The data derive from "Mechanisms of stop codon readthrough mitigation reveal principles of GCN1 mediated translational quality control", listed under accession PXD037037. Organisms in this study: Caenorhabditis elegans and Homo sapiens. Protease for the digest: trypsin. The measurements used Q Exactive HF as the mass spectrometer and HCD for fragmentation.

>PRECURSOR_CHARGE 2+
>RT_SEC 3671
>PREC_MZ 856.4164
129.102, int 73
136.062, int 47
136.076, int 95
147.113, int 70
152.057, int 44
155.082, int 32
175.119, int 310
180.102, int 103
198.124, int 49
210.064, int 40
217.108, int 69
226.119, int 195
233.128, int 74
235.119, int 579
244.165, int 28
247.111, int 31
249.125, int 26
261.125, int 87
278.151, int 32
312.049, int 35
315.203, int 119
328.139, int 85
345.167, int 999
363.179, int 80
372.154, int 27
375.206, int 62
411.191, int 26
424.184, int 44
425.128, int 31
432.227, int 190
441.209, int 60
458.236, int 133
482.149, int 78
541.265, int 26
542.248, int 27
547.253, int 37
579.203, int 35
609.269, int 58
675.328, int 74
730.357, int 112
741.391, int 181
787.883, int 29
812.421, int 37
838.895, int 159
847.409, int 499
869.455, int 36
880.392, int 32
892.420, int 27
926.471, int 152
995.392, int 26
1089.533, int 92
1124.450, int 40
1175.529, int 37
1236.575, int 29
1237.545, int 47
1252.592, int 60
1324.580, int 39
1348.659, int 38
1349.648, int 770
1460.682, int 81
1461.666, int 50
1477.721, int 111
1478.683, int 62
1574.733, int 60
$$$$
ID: HPQPYYGGAPSVPAN(+0.98)R (0.95)
Chemical formula: C77H110N22O23
Monoisotopic mass: 1710.8114 Da
Taxon: Caenorhabditis elegans
Measured neutral mass: 1710.818 Da
Order not fixed by the main ion series: P10-V12, P13-N15
Marked peaks: 136.076 is immonium Y; 175.119 is y1; 198.124 is internal PQ-CO; 217.108 is b2-H2O; 226.119 is internal PQ; 233.128 is internal PY-CO; 235.119 is b2; 261.125 is internal PY; 345.167 is b3-H2O; 363.179 is b3; 424.184 is internal PYY; 441.209 is y4-NH3; 458.236 is y4; 609.269 is internal PYYGGA; 675.328 is y13 2+; 730.357 is y14-H2O 2+; 741.391 is y7; 787.883 is y15 2+; 812.421 is y8; 847.409 is precursor-H2O 2+; 869.455 is y9; 926.471 is y10; 1089.533 is y11; 1236.575 is b12-H2O; 1252.592 is y12; 1349.648 is y13; 1460.682 is y14-NH3; 1477.721 is y14